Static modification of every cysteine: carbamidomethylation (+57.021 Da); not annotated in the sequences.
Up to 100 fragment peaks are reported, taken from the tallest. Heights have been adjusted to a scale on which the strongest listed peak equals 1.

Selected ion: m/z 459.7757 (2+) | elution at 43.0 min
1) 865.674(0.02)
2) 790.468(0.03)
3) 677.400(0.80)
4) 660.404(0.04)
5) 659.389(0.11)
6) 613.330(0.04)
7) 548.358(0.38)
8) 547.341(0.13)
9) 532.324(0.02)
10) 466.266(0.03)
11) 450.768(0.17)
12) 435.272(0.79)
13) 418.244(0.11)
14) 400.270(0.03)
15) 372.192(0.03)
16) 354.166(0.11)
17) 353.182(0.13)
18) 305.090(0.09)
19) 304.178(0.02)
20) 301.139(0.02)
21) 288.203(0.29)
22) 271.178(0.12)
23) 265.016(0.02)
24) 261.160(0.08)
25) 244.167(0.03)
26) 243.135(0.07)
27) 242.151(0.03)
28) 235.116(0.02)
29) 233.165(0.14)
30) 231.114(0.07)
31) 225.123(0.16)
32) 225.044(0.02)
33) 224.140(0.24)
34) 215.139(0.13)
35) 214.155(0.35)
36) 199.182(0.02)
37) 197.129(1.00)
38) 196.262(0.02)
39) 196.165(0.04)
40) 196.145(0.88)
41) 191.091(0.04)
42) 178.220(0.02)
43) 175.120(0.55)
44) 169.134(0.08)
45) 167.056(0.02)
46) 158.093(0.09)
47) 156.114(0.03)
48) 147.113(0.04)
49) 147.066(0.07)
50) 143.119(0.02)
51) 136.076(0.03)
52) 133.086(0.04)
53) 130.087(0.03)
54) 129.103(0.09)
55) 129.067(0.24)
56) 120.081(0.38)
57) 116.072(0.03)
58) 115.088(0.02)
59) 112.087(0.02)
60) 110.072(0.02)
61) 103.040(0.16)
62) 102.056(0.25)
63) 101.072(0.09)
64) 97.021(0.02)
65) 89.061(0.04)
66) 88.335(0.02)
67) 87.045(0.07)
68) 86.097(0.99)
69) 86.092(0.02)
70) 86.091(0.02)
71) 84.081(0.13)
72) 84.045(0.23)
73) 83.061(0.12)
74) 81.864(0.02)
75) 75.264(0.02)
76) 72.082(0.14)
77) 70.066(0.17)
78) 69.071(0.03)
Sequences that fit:
  QIEIFLR (very strong)
Mods: none | Chemical formula: C43H71N11O11 | Intensity explained: 61% | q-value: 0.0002 | Organism: Sordaria macrospora | Measured neutral mass: 917.537 Da | Stretches of unproven order: Q1-I2
Identified fragments: 175.120 [y1+] | 288.203 [y2+] | 435.272 [y3+] | 548.358 [y4+] | 677.400 [y5+] | 242.151 [b2+] | 158.093 [y1-NH3+] | 271.178 [y2-NH3+] | 418.244 [y3-NH3+] | 659.389 [y5-H2O+] | 224.140 [b2-H2O+] | 225.123 [b2-NH3+] | 353.182 [b3-H2O+] | 354.166 [b3-NH3+] | 466.266 [b4-H2O+] | 613.330 [b5-H2O+] | 101.072 [a1+] | 214.155 [a2+] | 450.768 [prec-H2O++] | 215.139 [int(IE-CO)] | 233.165 [int(IF-CO)] | 243.135 [int(IE)] | 261.160 [int(IF)] | 84.045 [immonium E-H2O] | 86.097 [immonium L/I] | 102.056 [immonium E] | 112.087 [immonium R-NH3] | 120.081 [immonium F]

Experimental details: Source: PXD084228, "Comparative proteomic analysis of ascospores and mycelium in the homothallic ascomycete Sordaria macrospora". Source organism: Sordaria macrospora. Experimental condition: genotype: wild type; medium: SWG medium. The proteins were cleaved with trypsin. Acquisition details: instrument Q Exactive HF, fragmentation HCD.